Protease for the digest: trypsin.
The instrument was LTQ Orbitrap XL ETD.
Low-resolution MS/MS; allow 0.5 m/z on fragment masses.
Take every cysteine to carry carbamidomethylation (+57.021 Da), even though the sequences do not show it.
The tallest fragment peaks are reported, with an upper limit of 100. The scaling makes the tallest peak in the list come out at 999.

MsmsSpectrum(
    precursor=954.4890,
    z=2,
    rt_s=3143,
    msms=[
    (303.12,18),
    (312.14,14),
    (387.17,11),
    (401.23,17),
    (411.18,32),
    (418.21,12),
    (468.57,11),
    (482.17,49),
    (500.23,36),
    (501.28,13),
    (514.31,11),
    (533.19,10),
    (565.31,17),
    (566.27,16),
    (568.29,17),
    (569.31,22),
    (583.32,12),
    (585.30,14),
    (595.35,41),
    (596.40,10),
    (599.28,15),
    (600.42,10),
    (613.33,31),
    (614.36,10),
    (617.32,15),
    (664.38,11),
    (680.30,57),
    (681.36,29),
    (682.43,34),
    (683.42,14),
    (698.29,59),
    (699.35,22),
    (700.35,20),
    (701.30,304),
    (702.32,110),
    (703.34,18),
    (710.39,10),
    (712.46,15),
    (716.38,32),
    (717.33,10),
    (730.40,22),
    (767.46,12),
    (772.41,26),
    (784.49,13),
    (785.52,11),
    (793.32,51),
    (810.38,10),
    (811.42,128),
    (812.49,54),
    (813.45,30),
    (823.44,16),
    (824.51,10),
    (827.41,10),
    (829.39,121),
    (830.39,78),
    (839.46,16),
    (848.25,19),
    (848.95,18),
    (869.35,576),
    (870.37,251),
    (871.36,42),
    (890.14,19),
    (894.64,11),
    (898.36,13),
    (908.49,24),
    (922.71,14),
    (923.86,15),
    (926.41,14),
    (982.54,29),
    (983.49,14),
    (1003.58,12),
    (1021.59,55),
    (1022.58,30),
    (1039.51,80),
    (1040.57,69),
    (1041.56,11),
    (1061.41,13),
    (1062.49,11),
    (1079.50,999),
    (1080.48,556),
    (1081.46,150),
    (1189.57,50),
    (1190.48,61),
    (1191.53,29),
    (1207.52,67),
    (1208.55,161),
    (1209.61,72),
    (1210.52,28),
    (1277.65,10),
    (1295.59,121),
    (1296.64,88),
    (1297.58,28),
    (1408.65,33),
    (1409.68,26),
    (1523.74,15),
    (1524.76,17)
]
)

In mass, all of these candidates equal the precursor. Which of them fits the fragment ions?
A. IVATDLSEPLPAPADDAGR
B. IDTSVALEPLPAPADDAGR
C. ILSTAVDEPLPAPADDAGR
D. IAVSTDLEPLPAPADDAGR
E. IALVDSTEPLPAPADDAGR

Result: A, IVATDLSEPLPAPADDAGR. Looking at matched b and y ions, we get 22 for A, 15 for B, 16 for C, 16 for D and 16 for E.

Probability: 99%
Peaks accounted for:
| m/z | ion |
|---|---|
| 701.30 | y7 |
| 772.41 | y8 |
| 869.35 | y9 |
| 982.54 | y10 |
| 1079.50 | y11 |
| 1208.55 | y12 |
| 1295.59 | y13 |
| 1408.65 | y14 |
| 500.23 | b5 |
| 613.33 | b6 |
| 829.39 | b8 |
| 1039.51 | b10 |
| 1207.52 | b12 |
| 1190.48 | y12-H2O |
| 482.17 | b5-H2O |
| 595.35 | b6-H2O |
| 682.43 | b7-H2O |
| 811.42 | b8-H2O |
| 908.49 | b9-H2O |
| 1021.59 | b10-H2O |
| 1189.57 | b12-H2O |
| 501.28 | b5 13C |
| 596.40 | b6-H2O 13C |
| 614.36 | b6 13C |
| 683.42 | b7-H2O 13C |
| 702.32 | y7 13C |
| 812.49 | b8-H2O 13C |
| 830.39 | b8 13C |
| 870.37 | y9 13C |
| 983.49 | y10 13C |
| 1022.58 | b10-H2O 13C |
| 1080.48 | y11 13C |
| 1209.61 | y12 13C |
| 1296.64 | y13 13C |
| 1409.68 | y14 13C |